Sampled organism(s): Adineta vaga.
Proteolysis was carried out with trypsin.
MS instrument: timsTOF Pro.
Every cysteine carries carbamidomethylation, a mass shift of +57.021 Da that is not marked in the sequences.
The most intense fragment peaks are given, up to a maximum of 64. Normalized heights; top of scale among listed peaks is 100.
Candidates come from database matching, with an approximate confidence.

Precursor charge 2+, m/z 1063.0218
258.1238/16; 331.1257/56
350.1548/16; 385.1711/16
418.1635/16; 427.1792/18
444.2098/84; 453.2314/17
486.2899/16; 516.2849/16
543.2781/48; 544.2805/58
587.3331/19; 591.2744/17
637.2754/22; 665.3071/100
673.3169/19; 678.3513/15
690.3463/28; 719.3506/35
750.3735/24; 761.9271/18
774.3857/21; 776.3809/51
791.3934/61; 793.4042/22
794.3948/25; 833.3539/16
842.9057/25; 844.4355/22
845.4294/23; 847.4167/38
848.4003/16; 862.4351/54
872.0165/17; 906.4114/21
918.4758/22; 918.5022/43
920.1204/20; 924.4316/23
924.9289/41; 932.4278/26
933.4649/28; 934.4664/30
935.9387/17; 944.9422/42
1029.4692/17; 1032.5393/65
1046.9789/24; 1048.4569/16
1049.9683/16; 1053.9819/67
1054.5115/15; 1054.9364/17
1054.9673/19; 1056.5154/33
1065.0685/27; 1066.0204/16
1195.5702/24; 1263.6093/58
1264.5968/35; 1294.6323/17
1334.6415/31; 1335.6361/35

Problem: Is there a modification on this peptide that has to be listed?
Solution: Modifications to report: none.

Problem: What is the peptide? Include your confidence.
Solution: SNEIVFTAACNPAYTEIPK
Reliability: 99%
Alternative assignments: none in contention

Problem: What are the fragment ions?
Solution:
| m/z | ion |
|---|---|
| 444.2098 | b4 |
| 1032.5393 | y9 |
| 791.3934 | b7 |
| 1263.6093 | y11 |
| 331.1257 | b3 |
| 862.4351 | b8 |
| 543.2781 | b5 |
| 918.5022 | y8 |
| 1335.6361 | y12 M+1 |
| 1334.6415 | y12 |
| 934.4664 | b9 M+1 |
| 690.3463 | b6 |
| 933.4649 | b9 |
| 587.3331 | y5 |
| 673.3169 | b6-NH3 |
| 427.1792 | b4-NH3 |
| 486.2899 | y4 |
| 1054.5115 | parent-NH3^2 |

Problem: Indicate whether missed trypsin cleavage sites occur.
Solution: Count: 0.

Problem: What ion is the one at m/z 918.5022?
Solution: That peak, m/z 918.5022, is y8: the last 8 residues (PAYTEIPK), charge 1+.